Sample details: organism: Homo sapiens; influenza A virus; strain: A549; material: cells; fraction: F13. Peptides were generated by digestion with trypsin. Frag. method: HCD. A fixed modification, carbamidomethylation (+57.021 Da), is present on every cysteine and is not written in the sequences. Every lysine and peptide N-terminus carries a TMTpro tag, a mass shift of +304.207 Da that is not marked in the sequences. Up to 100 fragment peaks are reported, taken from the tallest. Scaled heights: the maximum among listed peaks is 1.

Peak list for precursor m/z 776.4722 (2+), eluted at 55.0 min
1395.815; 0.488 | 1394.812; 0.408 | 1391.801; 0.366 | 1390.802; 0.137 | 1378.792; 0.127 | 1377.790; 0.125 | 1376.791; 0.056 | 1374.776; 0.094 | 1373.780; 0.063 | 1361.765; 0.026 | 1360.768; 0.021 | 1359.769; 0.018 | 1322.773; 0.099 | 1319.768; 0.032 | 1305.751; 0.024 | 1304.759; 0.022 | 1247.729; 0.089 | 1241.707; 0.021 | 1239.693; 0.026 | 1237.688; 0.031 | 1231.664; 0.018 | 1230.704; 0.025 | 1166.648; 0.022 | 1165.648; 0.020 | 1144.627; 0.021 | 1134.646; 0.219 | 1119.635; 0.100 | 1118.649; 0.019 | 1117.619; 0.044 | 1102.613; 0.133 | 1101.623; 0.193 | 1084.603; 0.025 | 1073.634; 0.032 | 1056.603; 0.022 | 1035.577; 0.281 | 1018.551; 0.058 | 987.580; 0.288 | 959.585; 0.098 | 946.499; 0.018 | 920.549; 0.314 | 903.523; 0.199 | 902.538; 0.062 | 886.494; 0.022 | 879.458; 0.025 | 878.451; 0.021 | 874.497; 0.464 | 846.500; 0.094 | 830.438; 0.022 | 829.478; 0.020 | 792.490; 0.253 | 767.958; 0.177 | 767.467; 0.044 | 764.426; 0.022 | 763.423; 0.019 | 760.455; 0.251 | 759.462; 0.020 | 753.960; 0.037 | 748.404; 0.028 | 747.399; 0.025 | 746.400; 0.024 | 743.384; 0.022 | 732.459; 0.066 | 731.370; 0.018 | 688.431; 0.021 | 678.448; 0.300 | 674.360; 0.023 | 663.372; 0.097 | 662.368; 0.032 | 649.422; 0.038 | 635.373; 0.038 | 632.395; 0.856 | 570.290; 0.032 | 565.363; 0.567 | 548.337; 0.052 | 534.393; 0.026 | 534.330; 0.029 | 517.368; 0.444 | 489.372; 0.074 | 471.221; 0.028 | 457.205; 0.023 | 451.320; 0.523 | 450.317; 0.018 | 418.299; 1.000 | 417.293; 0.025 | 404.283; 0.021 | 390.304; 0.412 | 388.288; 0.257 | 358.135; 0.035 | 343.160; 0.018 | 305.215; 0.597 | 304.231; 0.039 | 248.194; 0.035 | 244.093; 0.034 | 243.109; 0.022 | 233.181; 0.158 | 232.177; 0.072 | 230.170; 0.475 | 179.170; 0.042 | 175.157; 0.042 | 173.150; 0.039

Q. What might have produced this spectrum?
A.
1) LVDQNLNK | 99%

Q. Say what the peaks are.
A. {"451.320": "y1", "565.363": "y2", "678.448": "y3", "792.490": "y4", "920.549": "y5", "1035.577": "y6", "1134.646": "y7", "418.299": "b1", "517.368": "b2", "632.395": "b3", "760.455": "b4", "874.497": "b5", "987.580": "b6", "1101.623": "b7", "548.337": "y2-NH3", "903.523": "y5-NH3", "1018.551": "y6-NH3", "1117.619": "y7-NH3", "1084.603": "b7-NH3", "390.304": "a1", "489.372": "a2", "732.459": "a4", "846.500": "a5", "959.585": "a6", "1073.634": "a7", "767.467": "p-H2O 2+", "767.958": "p-NH3 2+", "243.109": "internal-QN", "244.093": "internal-DQ", "343.160": "internal-VDQ", "358.135": "internal-DQN", "457.205": "internal-VDQN", "471.221": "internal-DQNL", "305.215": "intact tag"}

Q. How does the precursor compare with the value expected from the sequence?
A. A theoretical m/z of 776.4711 puts the error at +1.4 ppm.